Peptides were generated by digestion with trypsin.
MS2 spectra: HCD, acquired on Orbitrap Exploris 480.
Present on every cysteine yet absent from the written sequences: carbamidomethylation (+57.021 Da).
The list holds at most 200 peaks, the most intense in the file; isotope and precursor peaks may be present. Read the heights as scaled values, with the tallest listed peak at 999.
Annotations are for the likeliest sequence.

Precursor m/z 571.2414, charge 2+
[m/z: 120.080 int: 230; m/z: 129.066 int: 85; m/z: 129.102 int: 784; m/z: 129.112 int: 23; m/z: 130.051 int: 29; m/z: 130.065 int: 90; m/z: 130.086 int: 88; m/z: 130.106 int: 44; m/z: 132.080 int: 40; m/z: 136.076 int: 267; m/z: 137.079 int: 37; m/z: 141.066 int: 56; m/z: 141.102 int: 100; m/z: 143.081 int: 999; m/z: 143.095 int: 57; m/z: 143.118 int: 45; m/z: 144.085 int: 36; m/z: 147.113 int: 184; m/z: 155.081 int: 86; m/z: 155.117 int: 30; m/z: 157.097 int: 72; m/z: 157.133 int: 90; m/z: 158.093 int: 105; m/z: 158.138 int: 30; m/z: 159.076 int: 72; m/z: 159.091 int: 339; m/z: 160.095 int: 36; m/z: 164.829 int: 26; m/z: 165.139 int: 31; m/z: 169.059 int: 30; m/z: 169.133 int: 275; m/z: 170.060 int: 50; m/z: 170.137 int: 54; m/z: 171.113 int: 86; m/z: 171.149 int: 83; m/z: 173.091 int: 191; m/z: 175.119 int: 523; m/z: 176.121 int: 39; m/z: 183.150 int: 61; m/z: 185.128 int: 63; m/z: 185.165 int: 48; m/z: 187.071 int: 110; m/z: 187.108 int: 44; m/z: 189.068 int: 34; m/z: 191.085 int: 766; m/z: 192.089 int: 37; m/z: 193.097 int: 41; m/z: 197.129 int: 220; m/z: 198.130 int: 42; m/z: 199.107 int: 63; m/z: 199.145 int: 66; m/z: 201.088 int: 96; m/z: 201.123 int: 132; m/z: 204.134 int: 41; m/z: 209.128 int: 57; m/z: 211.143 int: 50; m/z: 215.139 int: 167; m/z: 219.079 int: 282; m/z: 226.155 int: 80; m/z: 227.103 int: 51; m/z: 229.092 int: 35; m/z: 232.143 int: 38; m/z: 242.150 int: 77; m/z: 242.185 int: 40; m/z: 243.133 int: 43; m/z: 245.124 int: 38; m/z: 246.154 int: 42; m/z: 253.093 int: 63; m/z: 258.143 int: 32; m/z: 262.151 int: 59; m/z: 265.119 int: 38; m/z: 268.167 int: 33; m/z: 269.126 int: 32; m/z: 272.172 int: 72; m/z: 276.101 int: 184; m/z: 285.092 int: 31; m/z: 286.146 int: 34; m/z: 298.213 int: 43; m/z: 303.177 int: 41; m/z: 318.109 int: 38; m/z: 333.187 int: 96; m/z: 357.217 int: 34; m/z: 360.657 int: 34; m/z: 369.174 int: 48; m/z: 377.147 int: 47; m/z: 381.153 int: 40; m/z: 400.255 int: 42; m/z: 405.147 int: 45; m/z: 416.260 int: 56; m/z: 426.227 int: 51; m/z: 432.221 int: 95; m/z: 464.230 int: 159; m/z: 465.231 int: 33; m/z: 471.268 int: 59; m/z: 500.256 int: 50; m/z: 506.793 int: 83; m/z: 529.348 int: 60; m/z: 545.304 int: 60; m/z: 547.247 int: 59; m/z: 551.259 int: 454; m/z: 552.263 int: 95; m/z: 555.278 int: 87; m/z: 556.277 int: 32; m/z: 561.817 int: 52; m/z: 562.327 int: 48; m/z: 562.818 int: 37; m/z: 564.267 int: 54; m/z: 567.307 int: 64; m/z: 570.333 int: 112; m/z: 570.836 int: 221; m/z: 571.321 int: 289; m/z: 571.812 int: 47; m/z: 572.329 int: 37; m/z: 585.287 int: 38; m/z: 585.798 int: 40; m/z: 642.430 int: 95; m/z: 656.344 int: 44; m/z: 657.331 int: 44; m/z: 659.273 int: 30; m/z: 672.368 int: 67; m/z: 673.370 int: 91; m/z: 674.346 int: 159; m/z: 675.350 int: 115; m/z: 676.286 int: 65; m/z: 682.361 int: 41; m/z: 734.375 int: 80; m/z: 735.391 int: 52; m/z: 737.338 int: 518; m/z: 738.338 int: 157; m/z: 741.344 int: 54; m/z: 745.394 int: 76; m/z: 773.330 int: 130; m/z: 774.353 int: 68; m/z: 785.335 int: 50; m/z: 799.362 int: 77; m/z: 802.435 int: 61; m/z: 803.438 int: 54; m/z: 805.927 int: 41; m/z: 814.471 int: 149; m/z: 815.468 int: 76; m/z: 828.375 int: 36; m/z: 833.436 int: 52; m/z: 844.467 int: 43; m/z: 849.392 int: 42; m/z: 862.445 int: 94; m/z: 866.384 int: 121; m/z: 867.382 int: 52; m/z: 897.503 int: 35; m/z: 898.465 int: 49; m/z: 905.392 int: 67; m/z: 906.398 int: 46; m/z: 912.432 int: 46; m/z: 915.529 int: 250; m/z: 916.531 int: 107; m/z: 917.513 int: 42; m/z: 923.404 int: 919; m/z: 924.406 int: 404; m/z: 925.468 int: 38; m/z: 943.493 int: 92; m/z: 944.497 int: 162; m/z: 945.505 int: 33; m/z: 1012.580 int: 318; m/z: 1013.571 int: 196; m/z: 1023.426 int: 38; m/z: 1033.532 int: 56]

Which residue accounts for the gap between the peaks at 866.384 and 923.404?
Observed 57.020, residue mass 57.021, matched to glycine (G).

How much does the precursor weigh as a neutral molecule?
1140.468 Da. Working: subtract the proton mass 1.00728 from the m/z, then multiply by 2.

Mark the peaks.
y1 +R at 175.119; y2 +S at 262.151; y3 +A at 333.187; y4 +M at 464.230; y5 +S at 551.259; y6 +W at 737.338; y6²⁺ at 369.174; y7 +E at 866.384; y8 +G at 923.404; b2 +SM at 219.079; b3 +G at 276.101; b4 +E at 405.147; y1-NH3 at 158.093; y2-NH3 at 245.124; y6-NH3²⁺ at 360.657; y8-H2O at 905.392; a2 at 191.085; a4 at 377.147; internal MGE at 318.109; imm R at 129.112; imm W at 159.091; imm W 13C at 160.095; y1 13C at 176.121; a2 13C at 192.089; y4 13C at 465.231; y5 13C at 552.263; y6 13C at 738.338; y7 13C at 867.382; y8-H2O 13C at 906.398; y8 13C at 924.406

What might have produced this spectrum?
SMGEWSMASR
P(correct): 99%

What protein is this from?
Isocitrate dehydrogenase [NADP] (icdA, Q1LGX5), residues 163 to 172.

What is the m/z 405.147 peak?
m/z: 405.147 | Ion: b4 | Description: the first 4 residues (SMGE), charge 1+